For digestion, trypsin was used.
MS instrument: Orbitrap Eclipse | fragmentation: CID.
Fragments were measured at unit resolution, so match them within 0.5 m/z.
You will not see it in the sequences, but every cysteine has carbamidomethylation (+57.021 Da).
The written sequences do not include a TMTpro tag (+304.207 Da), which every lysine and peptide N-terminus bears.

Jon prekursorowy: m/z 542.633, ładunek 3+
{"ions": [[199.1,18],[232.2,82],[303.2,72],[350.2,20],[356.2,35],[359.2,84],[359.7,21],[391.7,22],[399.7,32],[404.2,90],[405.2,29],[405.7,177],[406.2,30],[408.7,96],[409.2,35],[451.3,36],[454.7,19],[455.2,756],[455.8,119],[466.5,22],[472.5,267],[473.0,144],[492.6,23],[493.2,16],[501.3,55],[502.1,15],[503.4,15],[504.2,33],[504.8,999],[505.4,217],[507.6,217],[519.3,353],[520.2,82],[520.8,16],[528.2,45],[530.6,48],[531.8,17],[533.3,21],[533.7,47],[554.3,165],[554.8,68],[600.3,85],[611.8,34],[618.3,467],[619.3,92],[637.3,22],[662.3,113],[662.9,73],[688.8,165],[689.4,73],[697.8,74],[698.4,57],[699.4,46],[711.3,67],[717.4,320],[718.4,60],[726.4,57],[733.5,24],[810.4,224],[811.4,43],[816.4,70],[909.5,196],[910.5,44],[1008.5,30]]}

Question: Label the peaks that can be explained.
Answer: y2 = 232.2; y3 = 303.2; y7^2 = 359.2; y4 = 404.2; b4^2 = 405.7; y8^2 = 408.7; b5^2 = 455.2; y5-H2O = 501.3; y5-H2O iso1 = 502.1; b6^2 = 504.8; y5 = 519.3; y5 iso1 = 520.2; b7^2 = 554.3; y6-H2O = 600.3; b8^2 = 611.8; y6 = 618.3; y6 iso1 = 619.3; b9^2 = 662.3; b10-H2O^2 = 688.8; b3 = 711.3; y7 = 717.4; y7 iso1 = 718.4; b11^2 = 726.4; b4 = 810.4; b4 iso1 = 811.4; y8 = 816.4; b5 = 909.5; b5 iso1 = 910.5; b6 = 1008.5

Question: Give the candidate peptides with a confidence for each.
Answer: QYDVVVVDTAGR
P(correct): 0.99

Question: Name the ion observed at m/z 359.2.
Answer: m/z: 359.2 | Ion: y7^2 | Description: the last 7 residues (VVDTAGR), charge 2+